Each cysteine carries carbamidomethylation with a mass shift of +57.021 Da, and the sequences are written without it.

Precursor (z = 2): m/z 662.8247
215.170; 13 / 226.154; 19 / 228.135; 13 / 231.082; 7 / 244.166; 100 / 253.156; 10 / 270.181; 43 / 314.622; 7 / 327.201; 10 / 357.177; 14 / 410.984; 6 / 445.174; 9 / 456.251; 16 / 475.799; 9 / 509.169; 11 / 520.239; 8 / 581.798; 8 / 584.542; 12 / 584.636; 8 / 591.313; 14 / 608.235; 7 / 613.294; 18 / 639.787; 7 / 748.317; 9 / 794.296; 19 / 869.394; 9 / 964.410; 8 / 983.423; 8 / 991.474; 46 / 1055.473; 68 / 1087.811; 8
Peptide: VK[Acetyl]GEYDM[Oxidation]TVPK
Certainty: 99%
Modifications: acetylation on K2 and oxidation on M7 | Calculated mass: 1323.6381 Da | Share of listed intensity explained: 73% | Cleavages seen: 6 of 10 | Species: Homo sapiens | Neutral mass: 1323.635 Da | Stretches of unproven order: Y5-D6, M7-V9, P10-K11
Peak annotations: 226.154 (y2-H2O), 228.135 (internal K[Acetyl]G), 244.166 (y2), 253.156 (b2-NH3), 270.181 (b2), 327.201 (b3), 357.177 (internal K[Acetyl]GE), 456.251 (b4), 520.239 (internal K[Acetyl]GEY), 591.313 (y5), 613.294 (y10++), 869.394 (y7), 964.410 (b8-H2O), 991.474 (y9-CH4SO), 1055.473 (y9)

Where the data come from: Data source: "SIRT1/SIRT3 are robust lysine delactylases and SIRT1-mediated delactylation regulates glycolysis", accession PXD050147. Source species: Homo sapiens. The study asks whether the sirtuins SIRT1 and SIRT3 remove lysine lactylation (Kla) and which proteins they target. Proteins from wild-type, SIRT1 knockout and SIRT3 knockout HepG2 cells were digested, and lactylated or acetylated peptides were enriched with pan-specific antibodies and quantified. Experimental condition: strain: HepG2; material: cells; health: hepatoblastoma; genotype: wild type; extract: lysine acetylation peptide enrichment (pan anti-Kac). The proteins had been digested by trypsin. The instrument in this experiment was Q Exactive HF; ions were fragmented by HCD.